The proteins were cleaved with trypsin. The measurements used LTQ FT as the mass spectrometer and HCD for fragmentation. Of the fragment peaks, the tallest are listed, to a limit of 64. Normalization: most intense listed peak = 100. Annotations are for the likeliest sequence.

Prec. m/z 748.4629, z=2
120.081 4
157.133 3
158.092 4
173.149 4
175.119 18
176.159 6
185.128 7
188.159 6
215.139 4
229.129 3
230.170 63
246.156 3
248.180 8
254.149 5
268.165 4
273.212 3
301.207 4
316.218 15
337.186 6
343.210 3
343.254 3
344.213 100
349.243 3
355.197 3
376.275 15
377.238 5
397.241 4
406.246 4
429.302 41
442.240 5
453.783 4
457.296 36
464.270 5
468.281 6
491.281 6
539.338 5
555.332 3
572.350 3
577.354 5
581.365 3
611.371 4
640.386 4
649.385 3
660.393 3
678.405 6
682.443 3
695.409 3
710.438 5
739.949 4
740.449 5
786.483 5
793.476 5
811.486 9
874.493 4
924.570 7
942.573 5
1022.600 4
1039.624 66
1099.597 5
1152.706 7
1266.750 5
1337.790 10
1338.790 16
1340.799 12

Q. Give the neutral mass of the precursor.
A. First m/z − 1.00728, then × 2: 1494.911 Da.

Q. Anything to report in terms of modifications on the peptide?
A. Yes. What should be reported: a TMT 6/10/11-plex tag on the N-terminus.

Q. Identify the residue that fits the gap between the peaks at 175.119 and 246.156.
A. gap=71.037; residue=alanine (A); residue mass=71.037

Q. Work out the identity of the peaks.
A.
* 158.092 = y1-NH3
* 175.119 = y1
* 215.139 = internal TL
* 229.129 = y2-NH3
* 230.170 = intact tag
* 246.156 = y2
* 254.149 = internal PGV
* 268.165 = internal IPG
* 316.218 = a1
* 344.213 = b1
* 355.197 = internal PGVT
* 429.302 = a2
* 442.240 = y4-NH3
* 457.296 = b2
* 468.281 = internal PGVTL
* 572.350 = y5
* 581.365 = internal PGVTLI
* 611.371 = b4
* 682.443 = a5
* 710.438 = b5
* 739.949 = p-NH3^2+
* 740.449 = p-NH3^2+ isotope
* 786.483 = y7
* 793.476 = b6-H2O
* 811.486 = b6
* 924.570 = b7
* 942.573 = y9
* 1022.600 = y10-NH3
* 1039.624 = y10
* 1152.706 = y11

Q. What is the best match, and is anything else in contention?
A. {"[+229.1629]-NIPGVTLINVAR": "near certain, 99%"}